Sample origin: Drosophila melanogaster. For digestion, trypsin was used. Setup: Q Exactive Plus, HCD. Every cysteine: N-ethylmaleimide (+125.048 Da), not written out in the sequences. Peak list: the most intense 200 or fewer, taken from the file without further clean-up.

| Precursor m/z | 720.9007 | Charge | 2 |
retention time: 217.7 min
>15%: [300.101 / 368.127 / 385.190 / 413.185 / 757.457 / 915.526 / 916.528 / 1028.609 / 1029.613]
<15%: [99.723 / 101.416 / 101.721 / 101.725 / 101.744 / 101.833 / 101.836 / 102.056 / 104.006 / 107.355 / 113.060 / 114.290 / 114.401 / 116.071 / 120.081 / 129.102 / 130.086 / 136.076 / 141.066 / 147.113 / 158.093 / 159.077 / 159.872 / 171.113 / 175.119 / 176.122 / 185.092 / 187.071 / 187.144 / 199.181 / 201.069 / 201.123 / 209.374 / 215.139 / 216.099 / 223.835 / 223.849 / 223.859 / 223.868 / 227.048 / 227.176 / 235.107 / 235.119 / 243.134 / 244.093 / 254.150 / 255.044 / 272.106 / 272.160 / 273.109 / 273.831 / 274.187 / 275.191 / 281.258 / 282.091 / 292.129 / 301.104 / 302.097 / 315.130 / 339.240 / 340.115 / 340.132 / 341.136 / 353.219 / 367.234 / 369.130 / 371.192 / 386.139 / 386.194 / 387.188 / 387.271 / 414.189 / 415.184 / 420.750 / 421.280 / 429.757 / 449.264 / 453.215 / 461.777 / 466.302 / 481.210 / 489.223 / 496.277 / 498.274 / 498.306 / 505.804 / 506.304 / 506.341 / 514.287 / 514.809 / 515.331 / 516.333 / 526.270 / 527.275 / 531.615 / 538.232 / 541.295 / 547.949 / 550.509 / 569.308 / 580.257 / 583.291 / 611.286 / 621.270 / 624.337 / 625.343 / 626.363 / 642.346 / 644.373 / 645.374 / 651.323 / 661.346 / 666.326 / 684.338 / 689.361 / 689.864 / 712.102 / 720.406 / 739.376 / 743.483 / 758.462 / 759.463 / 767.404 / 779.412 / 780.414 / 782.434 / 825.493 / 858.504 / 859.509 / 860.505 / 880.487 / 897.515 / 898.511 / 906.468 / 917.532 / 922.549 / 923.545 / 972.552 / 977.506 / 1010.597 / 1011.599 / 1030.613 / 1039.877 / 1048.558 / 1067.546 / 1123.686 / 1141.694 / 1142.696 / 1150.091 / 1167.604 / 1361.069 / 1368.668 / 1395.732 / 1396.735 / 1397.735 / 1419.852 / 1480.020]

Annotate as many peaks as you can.
915.526 -> y8; 413.185 -> b3; 300.101 -> b2; 1028.609 -> y9; 385.190 -> a3; 916.528 -> y8 isotope; 1029.613 -> y9 isotope; 757.457 -> y6; 644.373 -> y5; 858.504 -> y7; 175.119 -> y1; 272.106 -> a2; 897.515 -> y8-H2O; 526.270 -> b4; 515.331 -> y4; 414.189 -> b3 isotope; 1141.694 -> y10; 274.187 -> y2; 917.532 -> y8 2nd isotope; 1010.597 -> y9-H2O; 505.804 -> y9-H2O++; 301.104 -> b2 isotope; 387.271 -> y3; 1030.613 -> y9 2nd isotope; 386.194 -> a3 isotope; 859.509 -> y7 isotope; 898.511 -> y8-H2O isotope; 498.274 -> a4; 758.462 -> y6 isotope; 1011.599 -> y9-H2O isotope; 645.374 -> y5 isotope; 199.181 -> int(II-CO); 583.291 -> b5; 1142.696 -> y10 isotope; 527.275 -> b4 isotope; 514.809 -> y9++; 506.304 -> y9-H2O++ isotope; 254.150 -> int(IGT-H2O); 516.333 -> y4 isotope; 626.363 -> y5-H2O; 449.264 -> y8-H2O++; 684.338 -> b6; 666.326 -> b6-H2O; 215.139 -> int(TL); 201.069 -> a1; 227.176 -> int(II); 272.160 -> int(IGT); 779.412 -> b7-H2O; 159.077 -> int(GT); 171.113 -> int(IG); 429.757 -> y7++; 420.750 -> y7-H2O++; 273.109 -> a2 isotope; 243.134 -> int(LE); 759.463 -> y6 2nd isotope; 158.093 -> y1-NH3; 1167.604 -> b10; 371.192 -> int(LEQ); 1123.686 -> y10-H2O; 187.144 -> int(TL-CO); 860.505 -> y7 2nd isotope; 102.056 -> imm(E); 498.306 -> y4-NH3; 282.091 -> b2-H2O; 275.191 -> y2 isotope; 780.414 -> b7-H2O isotope; 141.066 -> int(GT-H2O); 176.122 -> y1 isotope

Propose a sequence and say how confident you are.
CAIIGTLEQLVR, probability 99%

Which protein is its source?
Importin beta11 (Impbeta11, Q7K0Q2), residues 671 to 682 (other genes whose proteins hold it: 1).